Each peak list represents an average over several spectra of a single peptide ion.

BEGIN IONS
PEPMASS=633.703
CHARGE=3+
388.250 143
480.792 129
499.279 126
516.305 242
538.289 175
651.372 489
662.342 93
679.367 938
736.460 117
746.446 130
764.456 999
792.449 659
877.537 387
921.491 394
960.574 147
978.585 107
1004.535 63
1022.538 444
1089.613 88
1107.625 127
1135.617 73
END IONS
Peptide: VLSHTLLITELYQQLK (confidence 0.99)
Modified residues: none
Chemical formula: C88H147N21O25
Theoretical neutral mass: 1898.0877 Da
Matched intensity: 100%
Bond coverage: 9 of 15
Stretches of unproven order: V1-T5, Q14-K16
What each peak is: 764.456: b7 | 679.367: y5 | 792.449: y6 | 651.372: b6 | 1022.538: y8 | 921.491: y7 | 877.537: b8 | 516.305: y4 | 538.289: b5 | 960.574: b9-H2O | 388.250: y3 | 746.446: b7-H2O | 480.792: b9-H2O^2 | 1107.625: b10 | 499.279: y4-NH3 | 736.460: a7 | 978.585: b9 | 662.342: y5-NH3 | 1089.613: b10-H2O | 1135.617: y9 | 1004.535: y8-H2O

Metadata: The specimen is from Zea mays. Fragmentation technique: CID.